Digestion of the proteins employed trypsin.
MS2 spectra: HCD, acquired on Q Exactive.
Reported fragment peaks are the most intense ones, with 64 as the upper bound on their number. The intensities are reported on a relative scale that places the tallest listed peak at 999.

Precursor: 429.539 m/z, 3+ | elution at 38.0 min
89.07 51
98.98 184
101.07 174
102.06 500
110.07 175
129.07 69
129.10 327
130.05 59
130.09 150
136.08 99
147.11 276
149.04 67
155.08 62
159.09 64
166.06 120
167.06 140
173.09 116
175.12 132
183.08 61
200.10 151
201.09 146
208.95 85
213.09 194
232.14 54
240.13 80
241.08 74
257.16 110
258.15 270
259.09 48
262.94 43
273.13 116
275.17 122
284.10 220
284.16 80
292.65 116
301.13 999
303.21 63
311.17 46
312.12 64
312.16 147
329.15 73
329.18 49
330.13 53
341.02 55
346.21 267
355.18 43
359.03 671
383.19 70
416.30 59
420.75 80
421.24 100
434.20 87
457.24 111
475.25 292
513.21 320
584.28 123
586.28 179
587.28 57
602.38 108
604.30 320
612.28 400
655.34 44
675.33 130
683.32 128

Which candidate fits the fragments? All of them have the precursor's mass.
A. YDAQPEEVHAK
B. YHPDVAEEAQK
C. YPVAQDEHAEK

Answer: B
Looking at matched b and y ions, we get 1 for A, 10 for B and 1 for C.

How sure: 0.99
Peak assignments:
imm(Q) 101.07
imm(E) 102.06
imm(H) 110.07
y(1)-H2O 129.10
y(1)-NH3 130.09
imm(Y) 136.08
y(1) 147.11
AE-CO internal 173.09
AE-H2O internal 183.08
AQ internal 200.10
AE internal 201.09
PD internal 213.09
EE-H2O internal 241.08
y(2)-H2O 257.16
y(2)-NH3 258.15
EE internal 259.09
a(2) 273.13
y(2) 275.17
b(2) 301.13
AEE-H2O internal 312.12
PDV internal 312.16
EAQ internal 329.15
y(3)-NH3 329.18
AEE internal 330.13
y(3) 346.21
PDVA internal 383.19
y(4)-H2O 457.24
y(4) 475.25
b(4) 513.21
a(5) 584.28
y(5)-H2O 586.28
y(5) 604.30
b(5) 612.28
y(6) 675.33
b(6) 683.32